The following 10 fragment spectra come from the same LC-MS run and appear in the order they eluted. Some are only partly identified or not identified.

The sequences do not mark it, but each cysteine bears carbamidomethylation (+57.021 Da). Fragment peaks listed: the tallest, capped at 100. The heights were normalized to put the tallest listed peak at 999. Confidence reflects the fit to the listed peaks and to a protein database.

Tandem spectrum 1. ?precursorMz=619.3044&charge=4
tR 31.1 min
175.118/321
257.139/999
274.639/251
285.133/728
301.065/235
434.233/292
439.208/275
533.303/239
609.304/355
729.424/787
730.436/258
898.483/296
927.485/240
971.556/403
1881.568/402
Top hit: HFPGHGDTNADSHKELPVVTASR picked at isotope +2
Reliability: strong
Ion assignments: [(257.139, "a2"), (729.424, "y7"), (285.133, "b2"), (971.556, "y9"), (175.118, "y1"), (434.233, "y4"), (439.208, "b4"), (533.303, "y5")]

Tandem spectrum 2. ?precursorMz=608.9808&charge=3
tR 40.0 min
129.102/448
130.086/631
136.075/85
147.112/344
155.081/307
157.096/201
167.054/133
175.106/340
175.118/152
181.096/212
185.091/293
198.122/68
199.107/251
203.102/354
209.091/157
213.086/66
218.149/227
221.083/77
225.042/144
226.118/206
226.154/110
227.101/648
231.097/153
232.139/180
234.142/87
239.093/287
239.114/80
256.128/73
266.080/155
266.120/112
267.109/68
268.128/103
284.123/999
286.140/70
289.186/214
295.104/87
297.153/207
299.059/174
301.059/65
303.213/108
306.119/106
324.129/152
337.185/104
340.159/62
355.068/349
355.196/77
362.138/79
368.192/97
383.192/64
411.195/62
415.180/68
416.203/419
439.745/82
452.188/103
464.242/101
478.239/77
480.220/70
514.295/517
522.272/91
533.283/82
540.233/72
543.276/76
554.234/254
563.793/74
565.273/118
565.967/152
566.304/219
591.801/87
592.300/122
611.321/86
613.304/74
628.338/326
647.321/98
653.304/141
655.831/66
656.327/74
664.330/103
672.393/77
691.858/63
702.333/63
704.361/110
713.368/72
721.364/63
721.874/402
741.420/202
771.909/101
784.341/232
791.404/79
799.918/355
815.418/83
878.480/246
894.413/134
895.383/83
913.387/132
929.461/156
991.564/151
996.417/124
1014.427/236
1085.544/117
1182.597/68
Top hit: [+27.9949]-TPGVGEHQLHINPQAAK
Reliability: moderate
Other possibilities: T[+27.9949]PGVGEHQLHINPQAAK (very weak)
Ion assignments (best match): [(284.123, "b3"), (227.101, "b2"), (130.086, "y1-17"), (514.295, "y5"), (129.102, "y1-18"), (721.874, "y13^2+"), (799.918, "y15^2+"), (147.112, "y1"), (628.338, "y6"), (199.107, "a2"), (878.480, "y8"), (218.149, "y2"), (566.304, "y16^3+ isotope"), (289.186, "y3"), (297.153, "int PQA"), (741.420, "y7"), (209.091, "b2-18"), (324.129, "int GEH"), (565.967, "y16^3+"), (991.564, "y9"), (306.119, "int GEH-18"), (268.128, "int VGE-18"), (452.188, "int GEHQ"), (647.321, "b12-18^2+"), (368.192, "int PQAA"), (439.745, "y8^2+"), (791.404, "y15-17^2+"), (355.196, "a4"), (656.327, "b12^2+"), (256.128, "a3"), (713.368, "y13-17^2+"), (286.140, "int VGE"), (383.192, "b4"), (340.159, "int NPQ"), (411.195, "int NPQA")]

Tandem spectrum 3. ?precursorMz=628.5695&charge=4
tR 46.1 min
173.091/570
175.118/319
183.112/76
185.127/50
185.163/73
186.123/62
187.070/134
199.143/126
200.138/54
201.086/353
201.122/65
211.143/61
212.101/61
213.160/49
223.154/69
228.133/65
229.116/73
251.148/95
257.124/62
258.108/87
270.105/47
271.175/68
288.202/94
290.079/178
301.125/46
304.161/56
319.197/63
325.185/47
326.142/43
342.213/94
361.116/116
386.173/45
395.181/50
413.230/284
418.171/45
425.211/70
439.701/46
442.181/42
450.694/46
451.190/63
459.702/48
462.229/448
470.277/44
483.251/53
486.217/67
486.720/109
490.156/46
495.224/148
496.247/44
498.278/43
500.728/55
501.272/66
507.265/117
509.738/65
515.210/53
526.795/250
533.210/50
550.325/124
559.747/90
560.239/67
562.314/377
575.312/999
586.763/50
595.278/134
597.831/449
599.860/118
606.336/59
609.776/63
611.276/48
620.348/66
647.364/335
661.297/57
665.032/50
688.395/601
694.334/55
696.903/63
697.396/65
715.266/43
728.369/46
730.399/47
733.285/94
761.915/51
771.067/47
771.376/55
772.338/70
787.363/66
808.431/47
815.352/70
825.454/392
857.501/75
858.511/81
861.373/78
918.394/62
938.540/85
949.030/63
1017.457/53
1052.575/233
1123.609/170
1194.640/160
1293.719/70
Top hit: AECEKDKQEVVAAGGLHILGTER picked at isotope +1
Reliability: very strong
Ion assignments: [(575.312, "y5"), (688.395, "y6"), (173.091, "a2"), (597.831, "y12^2+"), (462.229, "y4"), (825.454, "y7"), (562.314, "y11^2+"), (201.086, "b2"), (647.364, "y13^2+"), (175.118, "y1"), (413.230, "y7^2+"), (526.795, "y10^2+"), (1052.575, "y10"), (290.079, "int EC"), (1123.609, "y11"), (1194.640, "y12"), (495.224, "b8^2+"), (199.143, "int VV"), (361.116, "b3"), (486.720, "b8-18^2+ isotope"), (251.148, "int LH"), (733.285, "b6"), (559.747, "b9^2+"), (258.108, "int QE"), (938.540, "y8"), (861.373, "b7"), (229.116, "int EV"), (1293.719, "y13"), (223.154, "int LH-28"), (486.217, "b8-18^2+"), (201.122, "int EV-28"), (228.133, "int GGL"), (696.903, "y14^2+"), (257.124, "int AAGG"), (304.161, "y2"), (694.334, "b12^2+"), (808.431, "y7-17"), (490.156, "b4"), (418.171, "int CEK"), (498.278, "y9^2+"), (715.266, "b6-18")]

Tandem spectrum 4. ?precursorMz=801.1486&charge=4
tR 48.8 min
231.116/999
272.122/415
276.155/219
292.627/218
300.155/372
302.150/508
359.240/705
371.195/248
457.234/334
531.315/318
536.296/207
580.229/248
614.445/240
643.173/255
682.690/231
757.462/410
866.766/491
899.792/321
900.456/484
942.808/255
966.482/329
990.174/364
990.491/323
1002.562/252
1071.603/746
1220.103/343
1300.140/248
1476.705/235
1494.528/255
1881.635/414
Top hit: VMAAEVGGTGGGRPEMAQAGGKDPSKLDAALEK picked at isotope +3
Reliability: weak
Other possibilities: VMAAEVGGTGGGRPEMAQ[+0.9840]AGGKDPSKLDAALEK picked at isotope +2 (weak)
Ion assignments (best match): [(231.116, "b2"), (1071.603, "y10"), (302.150, "b3"), (866.766, "y27^3+"), (272.122, "int AAE"), (300.155, "int AEV"), (990.174, "y31^3+"), (966.482, "y30^3+"), (899.792, "y28^3+"), (531.315, "y5"), (942.808, "y29^3+"), (371.195, "int AAEV"), (276.155, "y2")]

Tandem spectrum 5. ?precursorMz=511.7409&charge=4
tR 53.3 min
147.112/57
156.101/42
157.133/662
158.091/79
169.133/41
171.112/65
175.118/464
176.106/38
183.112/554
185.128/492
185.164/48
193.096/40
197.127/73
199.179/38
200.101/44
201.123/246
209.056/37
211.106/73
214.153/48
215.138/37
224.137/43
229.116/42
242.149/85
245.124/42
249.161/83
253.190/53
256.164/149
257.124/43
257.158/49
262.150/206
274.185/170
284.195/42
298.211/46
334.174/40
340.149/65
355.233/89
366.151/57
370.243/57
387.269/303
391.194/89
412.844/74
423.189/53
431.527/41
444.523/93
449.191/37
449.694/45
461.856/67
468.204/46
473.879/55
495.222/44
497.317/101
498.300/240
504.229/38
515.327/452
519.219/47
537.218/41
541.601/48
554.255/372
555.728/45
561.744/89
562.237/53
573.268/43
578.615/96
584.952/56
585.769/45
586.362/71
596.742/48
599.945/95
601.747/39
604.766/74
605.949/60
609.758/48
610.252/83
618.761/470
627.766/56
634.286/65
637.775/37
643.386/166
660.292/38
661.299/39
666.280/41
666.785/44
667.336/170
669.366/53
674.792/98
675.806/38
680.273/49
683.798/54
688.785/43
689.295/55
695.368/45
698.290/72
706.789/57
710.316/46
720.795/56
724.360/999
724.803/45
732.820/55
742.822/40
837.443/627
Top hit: EVELKNPYENM[+15.9949]GAQLVR with a calcium ion in place of two protons (+37.947 Da); the site is not settled
Reliability: strong
Ion assignments: [(618.761, "b10-18^2+"), (175.118, "y1"), (515.327, "y4"), (387.269, "y3"), (201.123, "a2"), (498.300, "y4-17"), (274.185, "y2"), (643.386, "y6"), (497.317, "y4-18"), (561.744, "b9-18^2+"), (158.091, "y1-17"), (211.106, "b2-18"), (586.362, "y5"), (340.149, "b3-18"), (634.286, "y11-64^2+"), (605.949, "y15^3+"), (370.243, "y3-17"), (627.766, "b10^2+"), (720.795, "b12-18^2+"), (562.237, "b9-17^2+"), (257.158, "y2-17"), (695.368, "b6-18"), (666.785, "y11^2+ isotope"), (257.124, "int GAQ"), (229.116, "b2"), (666.280, "y11^2+")]

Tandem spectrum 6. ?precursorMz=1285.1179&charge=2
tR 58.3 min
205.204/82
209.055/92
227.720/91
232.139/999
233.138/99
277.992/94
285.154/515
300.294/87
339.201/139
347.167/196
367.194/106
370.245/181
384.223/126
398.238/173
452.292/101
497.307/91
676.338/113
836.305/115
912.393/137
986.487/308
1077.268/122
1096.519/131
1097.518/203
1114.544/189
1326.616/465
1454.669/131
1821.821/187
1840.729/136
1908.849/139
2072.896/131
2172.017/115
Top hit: IGNLVYSPSSSHPDQPVNLSEN[+0.9840]GR picked at isotope +1
Reliability: strong
Ion assignments: [(232.139, "y2"), (285.154, "b3"), (1326.616, "y12"), (986.487, "y9"), (1097.518, "y10-17"), (347.167, "y3"), (1114.544, "y10"), (1821.821, "y17"), (370.245, "a4"), (398.238, "b4"), (1908.849, "y18"), (1454.669, "b14"), (1096.519, "y10-18"), (384.223, "int GNLV"), (497.307, "b5")]

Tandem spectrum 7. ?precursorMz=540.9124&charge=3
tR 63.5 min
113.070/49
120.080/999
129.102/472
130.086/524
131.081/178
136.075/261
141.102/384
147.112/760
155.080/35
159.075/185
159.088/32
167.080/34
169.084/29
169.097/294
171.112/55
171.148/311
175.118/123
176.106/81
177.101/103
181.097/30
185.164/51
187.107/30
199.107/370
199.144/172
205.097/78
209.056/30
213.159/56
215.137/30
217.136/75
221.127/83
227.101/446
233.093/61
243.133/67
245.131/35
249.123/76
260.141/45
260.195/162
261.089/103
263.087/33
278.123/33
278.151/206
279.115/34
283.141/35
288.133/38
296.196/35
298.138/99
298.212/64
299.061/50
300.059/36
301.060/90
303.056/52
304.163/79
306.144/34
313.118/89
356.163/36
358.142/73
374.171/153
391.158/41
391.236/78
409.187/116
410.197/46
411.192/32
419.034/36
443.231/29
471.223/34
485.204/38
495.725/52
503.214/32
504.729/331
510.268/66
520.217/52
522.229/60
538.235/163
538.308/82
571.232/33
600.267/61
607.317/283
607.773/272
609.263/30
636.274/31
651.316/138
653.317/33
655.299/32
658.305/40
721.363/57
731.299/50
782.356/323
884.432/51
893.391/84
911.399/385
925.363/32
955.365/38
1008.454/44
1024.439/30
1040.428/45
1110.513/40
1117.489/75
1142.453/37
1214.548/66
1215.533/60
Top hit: TGFTPGQENEFMIK, carrying a sodium ion in place of a proton (+21.982 Da) at an undetermined site
Reliability: strong
Ion assignments: [(120.080, "immonium F"), (147.112, "y1"), (130.086, "y1-17"), (129.102, "y1-18"), (607.773, "y10^2+"), (278.151, "a3"), (159.075, "b2"), (131.081, "a2"), (260.195, "y2"), (538.308, "y4"), (391.236, "y3"), (1117.489, "y9"), (1214.548, "y10"), (522.229, "y8-17^2+"), (391.158, "int NEF"), (658.305, "y11^2+"), (288.133, "b3-18"), (283.141, "int PGQ"), (306.144, "b3")]

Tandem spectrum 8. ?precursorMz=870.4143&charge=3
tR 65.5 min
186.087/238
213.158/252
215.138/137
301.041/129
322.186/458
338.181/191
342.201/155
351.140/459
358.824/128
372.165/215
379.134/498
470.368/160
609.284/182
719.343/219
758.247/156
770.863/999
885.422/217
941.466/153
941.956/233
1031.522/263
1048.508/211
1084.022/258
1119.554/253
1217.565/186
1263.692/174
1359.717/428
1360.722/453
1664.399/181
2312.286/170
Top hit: NAWAADVIIDHSVPGNENRPN[+0.9840]YR
Reliability: weak
Other possibilities: NAWAADVIIDHSVPGN[+0.9840]ENRPNYR (very weak); NAWAADVIIDHSVPGNEN[+0.9840]RPNYR (very weak)
Ion assignments (best match): [(770.863, "y13^2+"), (1084.022, "y19^2+"), (1119.554, "y20^2+"), (186.087, "b2"), (372.165, "b3"), (1048.508, "y18^2+"), (338.181, "y2"), (1217.565, "y10"), (609.284, "y10^2+"), (342.201, "int IID"), (941.466, "y16^2+")]

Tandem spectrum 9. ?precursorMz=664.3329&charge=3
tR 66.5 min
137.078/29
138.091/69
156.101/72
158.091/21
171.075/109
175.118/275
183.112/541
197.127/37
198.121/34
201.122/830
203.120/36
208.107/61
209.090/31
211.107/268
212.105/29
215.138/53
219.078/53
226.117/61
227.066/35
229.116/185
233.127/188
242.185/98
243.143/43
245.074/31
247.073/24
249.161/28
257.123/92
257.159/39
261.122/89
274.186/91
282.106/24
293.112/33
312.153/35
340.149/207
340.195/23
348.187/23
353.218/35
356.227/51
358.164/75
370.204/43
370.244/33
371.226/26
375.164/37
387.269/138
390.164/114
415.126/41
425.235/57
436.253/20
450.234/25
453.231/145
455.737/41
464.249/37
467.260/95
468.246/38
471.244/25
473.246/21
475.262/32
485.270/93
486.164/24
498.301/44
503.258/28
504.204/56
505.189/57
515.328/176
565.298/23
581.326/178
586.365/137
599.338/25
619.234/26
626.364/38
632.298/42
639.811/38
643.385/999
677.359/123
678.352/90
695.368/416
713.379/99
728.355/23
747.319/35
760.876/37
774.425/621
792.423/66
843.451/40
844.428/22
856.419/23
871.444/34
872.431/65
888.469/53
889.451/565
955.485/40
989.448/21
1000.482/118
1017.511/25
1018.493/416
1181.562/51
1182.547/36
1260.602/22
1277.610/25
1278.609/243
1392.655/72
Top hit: EVELKNPYEN[+0.9840]MGAQLVR
Reliability: very strong
Ion assignments: [(643.385, "y6"), (201.122, "a2"), (774.425, "y7"), (889.451, "y8"), (695.368, "b6-18"), (1018.493, "y9"), (175.118, "y1"), (211.107, "b2-18"), (1278.609, "y11"), (340.149, "b3-18"), (233.127, "int PY-28"), (229.116, "b2"), (581.326, "b5-18"), (515.328, "y4"), (453.231, "b4-18"), (387.269, "y3"), (586.365, "y5"), (1000.482, "y9-18"), (390.164, "int PYE"), (713.379, "b6"), (242.185, "int LK"), (485.270, "int ELKN"), (257.123, "int GAQ"), (274.186, "y2"), (261.122, "int PY"), (358.164, "b3"), (1392.655, "y12"), (792.423, "b7-18"), (872.431, "y8-17"), (505.189, "int PYEN[+0.9840]"), (504.204, "int NPYE"), (219.078, "int N[+0.9840]M-28"), (356.227, "int LKN"), (1181.562, "y10"), (498.301, "y4-17"), (370.204, "int GAQL"), (243.143, "int KN"), (955.485, "b8-18"), (257.159, "y2-17"), (626.364, "y6-17"), (639.811, "y11^2+"), (375.164, "int NPY"), (760.876, "y13^2+"), (227.066, "int EN[+0.9840]-18"), (353.218, "int ELK-18"), (370.244, "y3-17"), (293.112, "int YE"), (245.074, "int EN[+0.9840]"), (503.258, "int KNPY"), (371.226, "int ELK"), (599.338, "b5"), (471.244, "b4"), (247.073, "int N[+0.9840]M"), (348.187, "b6-18^2+"), (340.195, "int KNP"), (1260.602, "y11-18"), (158.091, "y1-17")]

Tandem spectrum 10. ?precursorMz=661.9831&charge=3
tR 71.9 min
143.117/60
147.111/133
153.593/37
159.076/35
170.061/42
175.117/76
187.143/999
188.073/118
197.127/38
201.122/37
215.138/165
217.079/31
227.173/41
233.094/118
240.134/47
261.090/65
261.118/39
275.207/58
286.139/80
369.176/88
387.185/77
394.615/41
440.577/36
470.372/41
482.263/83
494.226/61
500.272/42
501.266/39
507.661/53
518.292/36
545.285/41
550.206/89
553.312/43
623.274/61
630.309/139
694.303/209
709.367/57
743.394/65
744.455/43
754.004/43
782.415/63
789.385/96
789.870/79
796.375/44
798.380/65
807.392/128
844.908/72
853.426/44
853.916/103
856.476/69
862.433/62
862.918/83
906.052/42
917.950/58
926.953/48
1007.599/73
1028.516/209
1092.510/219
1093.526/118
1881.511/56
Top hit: MECSLEEPLILINEKK, carrying a calcium ion in place of two protons (+37.947 Da) at an undetermined site
Reliability: weak
Ion assignments: [(147.111, "y1"), (233.094, "a2"), (853.916, "y14-17^2+"), (261.090, "b2"), (782.415, "y13^2+"), (862.433, "y14^2+"), (917.950, "y15-18^2+"), (275.207, "y2"), (926.953, "y15^2+"), (853.426, "y14-18^2+"), (744.455, "y6"), (501.266, "y4-17"), (518.292, "y4")]

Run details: The biological material was derived from Nitrospira moscoviensis. Sample conditions: run type: fraction series; strain: M-1; genome: NZ_CP011801.1; material: cells; medium: NOB mineral salts medium with nitrite; setting: membrane bioreactor, steady state; extract: soluble protein fraction, high pH reversed-phase fractionated; fraction: high pH fraction 4. Protease: trypsin. Instrument for these spectra: Q Exactive.